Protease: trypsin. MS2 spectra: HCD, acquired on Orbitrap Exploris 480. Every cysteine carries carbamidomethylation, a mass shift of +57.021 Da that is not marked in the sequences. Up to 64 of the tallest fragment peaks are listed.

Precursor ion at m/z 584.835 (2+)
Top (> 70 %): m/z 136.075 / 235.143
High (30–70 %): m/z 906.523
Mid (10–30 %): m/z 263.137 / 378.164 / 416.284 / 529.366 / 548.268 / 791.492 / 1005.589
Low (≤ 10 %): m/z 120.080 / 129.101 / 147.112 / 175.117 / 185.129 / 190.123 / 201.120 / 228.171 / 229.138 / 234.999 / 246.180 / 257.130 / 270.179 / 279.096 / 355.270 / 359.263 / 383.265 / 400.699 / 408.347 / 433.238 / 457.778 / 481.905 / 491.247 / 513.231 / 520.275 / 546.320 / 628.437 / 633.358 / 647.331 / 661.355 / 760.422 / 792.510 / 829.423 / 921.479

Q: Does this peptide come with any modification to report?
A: No modification to report.

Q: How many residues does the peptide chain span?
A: It has 10 residues.

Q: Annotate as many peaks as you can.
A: 147.112 y1 +K | 246.180 y2 +V | 359.263 y3 +I | 416.284 y4 +G | 529.366 y5 +L | 628.437 y6 +V | 791.492 y7 +Y | 906.523 y8 +D | 1005.589 y9 +V | 263.137 b2 +YV | 378.164 b3 +D | 129.101 y1-18 | 228.171 y2-18 | 235.143 a2 | 270.179 int(VLG) | 279.096 int(DY) | 383.265 int(VLGI) | 433.238 int(YVLG) | 491.247 int(DYVL) | 136.075 imm Y

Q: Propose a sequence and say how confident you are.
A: YVDYVLGIVK
Probability: 99%

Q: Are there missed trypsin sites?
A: Zero missed sites.

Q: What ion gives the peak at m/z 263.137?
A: At m/z 263.137: b2, corresponding to the first 2 residues (YV), charge 1+.